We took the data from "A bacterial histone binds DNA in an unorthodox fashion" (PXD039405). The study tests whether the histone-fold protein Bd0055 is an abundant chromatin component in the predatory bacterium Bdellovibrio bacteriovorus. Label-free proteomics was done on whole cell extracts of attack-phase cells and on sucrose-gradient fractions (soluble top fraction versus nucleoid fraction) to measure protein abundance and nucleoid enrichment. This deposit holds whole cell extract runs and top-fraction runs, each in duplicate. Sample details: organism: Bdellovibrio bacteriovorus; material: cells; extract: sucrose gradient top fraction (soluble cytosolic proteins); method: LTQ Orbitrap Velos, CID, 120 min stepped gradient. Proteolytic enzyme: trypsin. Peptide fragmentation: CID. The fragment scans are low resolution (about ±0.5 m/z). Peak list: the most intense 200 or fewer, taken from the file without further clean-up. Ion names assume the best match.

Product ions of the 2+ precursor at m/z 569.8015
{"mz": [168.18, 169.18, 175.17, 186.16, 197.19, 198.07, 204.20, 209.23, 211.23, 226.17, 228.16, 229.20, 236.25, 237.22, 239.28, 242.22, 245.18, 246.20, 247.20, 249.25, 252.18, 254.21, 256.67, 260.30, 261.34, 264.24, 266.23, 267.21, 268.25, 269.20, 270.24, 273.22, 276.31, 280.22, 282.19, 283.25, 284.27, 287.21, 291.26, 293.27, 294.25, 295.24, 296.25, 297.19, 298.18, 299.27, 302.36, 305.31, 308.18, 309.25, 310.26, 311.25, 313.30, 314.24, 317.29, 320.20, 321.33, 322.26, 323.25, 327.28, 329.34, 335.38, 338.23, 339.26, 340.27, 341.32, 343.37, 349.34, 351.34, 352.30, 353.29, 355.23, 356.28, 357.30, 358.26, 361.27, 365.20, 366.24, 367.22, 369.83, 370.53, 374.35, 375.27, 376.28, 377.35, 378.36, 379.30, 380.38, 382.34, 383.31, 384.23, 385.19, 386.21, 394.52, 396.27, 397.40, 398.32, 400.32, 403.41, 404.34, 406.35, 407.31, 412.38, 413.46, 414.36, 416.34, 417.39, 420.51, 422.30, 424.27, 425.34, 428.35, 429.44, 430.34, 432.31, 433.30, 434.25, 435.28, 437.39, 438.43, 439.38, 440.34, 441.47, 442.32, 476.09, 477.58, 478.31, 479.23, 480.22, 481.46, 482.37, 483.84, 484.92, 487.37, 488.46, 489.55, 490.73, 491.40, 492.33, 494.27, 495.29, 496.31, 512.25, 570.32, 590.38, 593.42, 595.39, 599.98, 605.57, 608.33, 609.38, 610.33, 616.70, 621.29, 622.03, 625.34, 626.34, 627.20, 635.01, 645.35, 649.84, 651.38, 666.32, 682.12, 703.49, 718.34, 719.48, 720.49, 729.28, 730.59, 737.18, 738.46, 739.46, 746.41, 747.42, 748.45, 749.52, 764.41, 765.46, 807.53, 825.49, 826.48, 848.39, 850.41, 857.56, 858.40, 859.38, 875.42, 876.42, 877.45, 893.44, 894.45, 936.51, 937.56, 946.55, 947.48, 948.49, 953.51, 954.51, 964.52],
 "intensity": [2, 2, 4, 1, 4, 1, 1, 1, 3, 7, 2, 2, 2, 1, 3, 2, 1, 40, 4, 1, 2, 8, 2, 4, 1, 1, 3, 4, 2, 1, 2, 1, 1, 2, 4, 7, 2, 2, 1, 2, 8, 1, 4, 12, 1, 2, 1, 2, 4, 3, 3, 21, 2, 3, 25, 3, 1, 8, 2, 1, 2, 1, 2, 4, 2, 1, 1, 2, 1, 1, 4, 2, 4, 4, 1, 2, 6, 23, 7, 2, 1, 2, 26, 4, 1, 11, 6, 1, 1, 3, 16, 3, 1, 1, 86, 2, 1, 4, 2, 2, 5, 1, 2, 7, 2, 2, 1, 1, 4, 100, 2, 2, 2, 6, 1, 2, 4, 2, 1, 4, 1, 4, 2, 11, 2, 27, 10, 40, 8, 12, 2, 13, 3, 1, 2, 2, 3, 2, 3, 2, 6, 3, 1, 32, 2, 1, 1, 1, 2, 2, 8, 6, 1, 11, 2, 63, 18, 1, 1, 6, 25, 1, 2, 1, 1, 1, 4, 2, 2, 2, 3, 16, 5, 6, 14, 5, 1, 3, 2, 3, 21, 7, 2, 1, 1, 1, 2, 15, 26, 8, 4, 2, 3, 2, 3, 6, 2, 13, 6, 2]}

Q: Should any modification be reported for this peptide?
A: No, none to report.

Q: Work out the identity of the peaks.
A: 175.17 = y1 +R, 246.20 = y2 +A, 375.27 = y3 +E, 625.34 = y5 +LH, 738.46 = y6 +L, 825.49 = y7 +S, 953.51 = y8 +Q, 477.58 = y8^2, 314.24 = b3 +QGQ, 764.41 = b7, 893.44 = b8 +E, 229.20 = y2-17, 494.27 = y4-18, 495.29 = y4-17, 168.18 = b2-18, 296.25 = b3-18, 297.19 = b3-17, 384.23 = b4-17, 609.38 = b6-18, 746.41 = b7-18, 747.42 = b7-17, 875.42 = b8-18, 876.42 = b8-17, 946.55 = b9-18, 947.48 = b9-17, 376.28 = y3 isotope, 385.19 = b4-17 isotope, 626.34 = y5 isotope, 739.46 = y6 isotope, 748.45 = b7-17 isotope, 826.48 = y7 isotope, 877.45 = b8-17 isotope, 894.45 = b8 isotope, 948.49 = b9-17 isotope, 954.51 = y8 isotope

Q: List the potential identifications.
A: QGQSLLHEAR - very high

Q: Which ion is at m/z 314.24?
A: The signal at m/z 314.24 is annotated b3: the first 3 residues (QGQ), charge 1+.